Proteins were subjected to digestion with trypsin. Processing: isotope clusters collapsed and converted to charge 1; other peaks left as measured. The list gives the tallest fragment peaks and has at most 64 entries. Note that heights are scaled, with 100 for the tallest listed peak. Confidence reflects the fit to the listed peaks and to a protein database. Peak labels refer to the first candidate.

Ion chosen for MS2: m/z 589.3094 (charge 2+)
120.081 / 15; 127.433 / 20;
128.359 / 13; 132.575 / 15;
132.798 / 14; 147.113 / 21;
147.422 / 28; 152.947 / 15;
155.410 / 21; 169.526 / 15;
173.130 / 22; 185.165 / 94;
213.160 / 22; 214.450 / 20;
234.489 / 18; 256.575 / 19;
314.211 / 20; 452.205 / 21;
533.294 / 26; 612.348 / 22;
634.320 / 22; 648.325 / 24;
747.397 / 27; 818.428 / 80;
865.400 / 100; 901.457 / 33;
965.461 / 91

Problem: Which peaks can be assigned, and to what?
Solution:
mz,ion
147.11,y1
533.29,y5
648.33,y6
747.40,y7
818.43,y8
965.46,y9
213.16,b2
185.17,a2

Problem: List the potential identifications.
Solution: VIM[Oxidation]AVDVETGK
Posterior probability: 99%
Other possibilities: -

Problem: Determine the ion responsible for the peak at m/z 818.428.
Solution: Peak m/z 818.428 -> y8: the last 8 residues (AVDVETGK), charge 1+.

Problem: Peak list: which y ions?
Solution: y1, y5, y6, y7, y8 and y9.